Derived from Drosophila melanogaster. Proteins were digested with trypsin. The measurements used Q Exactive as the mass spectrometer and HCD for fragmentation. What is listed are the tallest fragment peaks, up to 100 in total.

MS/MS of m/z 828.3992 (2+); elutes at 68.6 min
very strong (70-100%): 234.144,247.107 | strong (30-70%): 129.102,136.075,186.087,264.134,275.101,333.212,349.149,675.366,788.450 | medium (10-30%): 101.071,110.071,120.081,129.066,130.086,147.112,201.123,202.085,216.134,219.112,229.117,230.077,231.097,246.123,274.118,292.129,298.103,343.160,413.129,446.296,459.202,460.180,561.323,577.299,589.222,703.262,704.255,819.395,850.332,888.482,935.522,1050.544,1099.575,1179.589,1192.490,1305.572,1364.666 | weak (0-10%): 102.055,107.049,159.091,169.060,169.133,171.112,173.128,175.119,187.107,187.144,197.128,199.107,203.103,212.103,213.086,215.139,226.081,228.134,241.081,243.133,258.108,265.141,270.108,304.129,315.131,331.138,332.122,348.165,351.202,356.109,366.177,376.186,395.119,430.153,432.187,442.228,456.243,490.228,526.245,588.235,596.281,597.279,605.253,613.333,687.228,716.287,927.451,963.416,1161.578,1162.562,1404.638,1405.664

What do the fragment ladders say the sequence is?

Charge 2+ and m/z 828.3992 put the neutral mass of the precursor at 1654.784 Da.

y ladder (C-terminus first), start = water + proton (19.018):
y1 147.112: +128.094 = K
y2 234.144: +87.032 = S
y3 333.212: +99.068 = V
y4 446.296: +113.084 = L/I
y5 561.323: +115.027 = D
y6 675.366: +114.043 = N
y7 788.450: +113.084 = L/I
y8 935.522: +147.072 = F
y9 1050.544: +115.022 = D
y10 1179.589: +129.045 = E
y12 1364.666: +185.077 = a mass that would fit A + N, or G + Q
What remains between the final y ion and the whole peptide (MH+)? 291.13 = a mass that would fit Q + Y

b series, reading in from the N-terminus, initial value a proton (1.007):
b2 292.129: +291.122 = a mass that would fit Q + Y
b3 349.149: +57.020 = G

Joining the ladders at b 349.149 and y 1179.589: 128.06 = Q

Result: [gap 291.122]GQEDFLNDLVSK, incomplete where a mass is shown. Each L may be isoleucine.

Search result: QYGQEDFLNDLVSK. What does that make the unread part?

The gap of 291.122 is QY, calculated 291.122.
Calculated mass 1654.784 Da; observed 1654.784 Da.

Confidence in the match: firm, 99%
Fragment assignments:
101.071: a1
102.055: immonium E
120.081: immonium F
129.102: y1-H2O
130.086: y1-NH3
136.075: immonium Y
147.112: y1
186.087: int(GQ)
187.107: int(VS)
201.123: int(DL-CO)
216.134: y2-H2O
228.134: int(LN)
229.117: int(DL)
230.077: int(ND)
234.144: y2
258.108: int(QE)
264.134: a2
274.118: b2-H2O
275.101: b2-NH3
292.129: b2
315.131: int(GQE)
331.138: b3-H2O
332.122: b3-NH3
333.212: y3
343.160: int(LND)
349.149: b3
376.186: int(DFL)
430.153: int(GQED)
442.228: int(NDLV)
446.296: y4
456.243: int(LNDL)
459.202: b4-H2O
460.180: b4-NH3
490.228: int(DFLN)
561.323: y5
588.235: b5-H2O
589.222: b5-NH3
675.366: y6
703.262: b6-H2O
704.255: b6-NH3
788.450: y7
819.395: p-H2O++
850.332: b7-H2O
935.522: y8
963.416: b8-H2O
1050.544: y9
1161.578: y10-H2O
1162.562: y10-NH3
1179.589: y10
1192.490: b10-H2O
1305.572: b11-H2O
1364.666: y12
1404.638: b12-H2O